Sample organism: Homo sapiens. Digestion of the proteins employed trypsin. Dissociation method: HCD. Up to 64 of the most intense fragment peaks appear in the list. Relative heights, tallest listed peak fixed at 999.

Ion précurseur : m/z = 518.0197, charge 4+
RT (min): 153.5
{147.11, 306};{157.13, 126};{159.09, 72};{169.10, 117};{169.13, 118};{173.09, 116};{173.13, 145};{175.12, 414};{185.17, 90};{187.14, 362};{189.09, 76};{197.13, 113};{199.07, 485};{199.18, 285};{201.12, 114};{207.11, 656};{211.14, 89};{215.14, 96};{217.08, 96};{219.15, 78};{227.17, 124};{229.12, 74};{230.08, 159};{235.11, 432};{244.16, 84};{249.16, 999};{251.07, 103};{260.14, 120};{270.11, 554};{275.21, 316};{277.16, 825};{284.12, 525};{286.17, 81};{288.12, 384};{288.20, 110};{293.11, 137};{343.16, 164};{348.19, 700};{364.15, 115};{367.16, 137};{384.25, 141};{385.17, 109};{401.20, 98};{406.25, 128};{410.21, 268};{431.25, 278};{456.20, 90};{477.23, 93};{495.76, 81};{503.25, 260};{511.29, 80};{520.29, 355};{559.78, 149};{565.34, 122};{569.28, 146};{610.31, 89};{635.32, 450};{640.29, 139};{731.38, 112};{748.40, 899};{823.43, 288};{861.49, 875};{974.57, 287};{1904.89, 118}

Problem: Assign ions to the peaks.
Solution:
y1+	147.11
y2+	275.21
y3+	406.25
y4+	520.29
y5+	635.32
y6+	748.40
y7+	861.49
y7++	431.25
y8+	974.57
b2+	277.16
b3+	348.19
b5+	640.29
y6-NH3+	731.38
a2+	249.16
PA internal	169.10
TA internal	173.09
DT-CO internal	189.09
DT-H2O internal	199.07
LL-CO internal	199.18
LD-CO internal	201.12
YA-CO internal	207.11
DT internal	217.08
LL internal	227.17
LD internal	229.12
DN internal	230.08
YA internal	235.11
MK internal	260.14
ADT-H2O internal	270.11
PAD internal	284.12
ADT internal	288.12
YE internal	293.11
LDN internal	343.16
AYE internal	364.15
PADT internal	385.17
DTAL internal	401.20

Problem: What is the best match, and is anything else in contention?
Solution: LYAYEPADTALLLDNMKK (firm)

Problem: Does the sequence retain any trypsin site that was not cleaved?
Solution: The peptide has 1, after K17.

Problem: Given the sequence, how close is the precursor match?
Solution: We calculate m/z 518.0210, so the error is -2.6 ppm.